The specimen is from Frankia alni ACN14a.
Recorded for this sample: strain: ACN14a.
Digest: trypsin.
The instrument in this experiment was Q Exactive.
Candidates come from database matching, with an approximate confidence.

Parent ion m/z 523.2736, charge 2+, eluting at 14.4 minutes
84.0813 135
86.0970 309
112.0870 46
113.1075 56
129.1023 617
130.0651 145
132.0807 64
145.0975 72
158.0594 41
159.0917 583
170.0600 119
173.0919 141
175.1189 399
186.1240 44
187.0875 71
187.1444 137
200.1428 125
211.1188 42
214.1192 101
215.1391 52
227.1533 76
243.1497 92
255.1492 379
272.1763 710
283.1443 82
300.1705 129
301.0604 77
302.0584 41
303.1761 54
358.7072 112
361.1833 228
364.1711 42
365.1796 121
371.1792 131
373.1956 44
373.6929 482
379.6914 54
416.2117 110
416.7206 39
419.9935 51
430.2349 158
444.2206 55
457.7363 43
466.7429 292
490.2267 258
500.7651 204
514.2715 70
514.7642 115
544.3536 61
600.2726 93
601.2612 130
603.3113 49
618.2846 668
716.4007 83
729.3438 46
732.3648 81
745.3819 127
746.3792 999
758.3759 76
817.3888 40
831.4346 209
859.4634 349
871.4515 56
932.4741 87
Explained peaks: 175.1189 is y1 +R; 361.1833 is y3 +GE; 490.2267 is y4 +E; 618.2846 is y5 +Q; 746.3792 is y6 +K; 373.6929 is y6^2; 859.4634 is y7 +L; 430.2349 is y7^2; 300.1705 is b2 +WL; 600.2726 is y5-H2O; 601.2612 is y5-NH3; 365.1796 is y6-NH3^2; 272.1763 is a2; 514.2715 is p-H2O^2; 514.7642 is p-NH3^2; 84.0813 is immonium K-NH3; 86.0970 is immonium L/I; 112.0870 is immonium R-NH3; 159.0917 is immonium W
Sequence: WLKQEGER (secure, 99%)
Modifications: none; Monoisotopic mass: 1044.5352 Da; Precursor mass error: -2.5 ppm; Backbone bonds with an ion: 6 of 7; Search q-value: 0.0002; Neutral mass: 1044.533 Da; Residues whose order the peaks leave open: G6-E7
Probable co-eluting peptide: ITDGDKLAGR/2 at m/z 523.29, with 215.1391 is b2; 303.1761 is y3; 544.3536 is y5; 716.4007 is y7; 831.4346 is y8; 871.4515 is b9; 932.4741 is y9